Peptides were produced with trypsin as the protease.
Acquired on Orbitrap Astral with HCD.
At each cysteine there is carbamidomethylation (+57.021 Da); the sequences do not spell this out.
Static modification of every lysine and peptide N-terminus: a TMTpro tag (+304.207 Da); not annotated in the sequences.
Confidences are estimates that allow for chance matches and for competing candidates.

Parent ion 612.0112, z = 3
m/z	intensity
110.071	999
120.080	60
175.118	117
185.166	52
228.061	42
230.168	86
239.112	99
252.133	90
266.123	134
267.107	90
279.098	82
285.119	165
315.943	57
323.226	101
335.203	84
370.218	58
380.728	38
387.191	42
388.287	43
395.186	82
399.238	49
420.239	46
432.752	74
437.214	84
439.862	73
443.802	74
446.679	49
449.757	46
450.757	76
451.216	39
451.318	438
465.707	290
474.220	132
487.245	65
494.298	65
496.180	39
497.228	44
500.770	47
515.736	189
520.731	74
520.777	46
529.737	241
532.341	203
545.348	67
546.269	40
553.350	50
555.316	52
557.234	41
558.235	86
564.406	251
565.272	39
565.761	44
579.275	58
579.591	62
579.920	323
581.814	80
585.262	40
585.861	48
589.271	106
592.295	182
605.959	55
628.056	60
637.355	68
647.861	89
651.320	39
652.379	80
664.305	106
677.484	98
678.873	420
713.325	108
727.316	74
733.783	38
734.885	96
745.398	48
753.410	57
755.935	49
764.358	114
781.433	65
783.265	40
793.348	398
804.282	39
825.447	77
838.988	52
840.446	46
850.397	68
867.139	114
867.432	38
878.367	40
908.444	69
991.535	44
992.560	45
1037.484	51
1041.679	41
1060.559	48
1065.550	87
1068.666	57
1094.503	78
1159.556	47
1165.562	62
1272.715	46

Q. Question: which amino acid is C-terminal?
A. Lysine (K).

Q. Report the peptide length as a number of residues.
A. Number of residues: 10.

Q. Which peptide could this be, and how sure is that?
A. EDDEHQVIIK, probability 98%

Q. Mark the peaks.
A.
immonium H	110.071
y1	451.318
b4	793.348
b5 2+	465.707
y2	564.406
b6 2+	529.737
b3	664.305
y3	677.484
b6-H2O 2+	520.731
b7 2+	579.275
y7 2+	585.861
y6	1041.679

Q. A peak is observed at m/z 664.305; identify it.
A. Peak at m/z 664.305, assigned b3: the first 3 residues (EDD), charge 1+.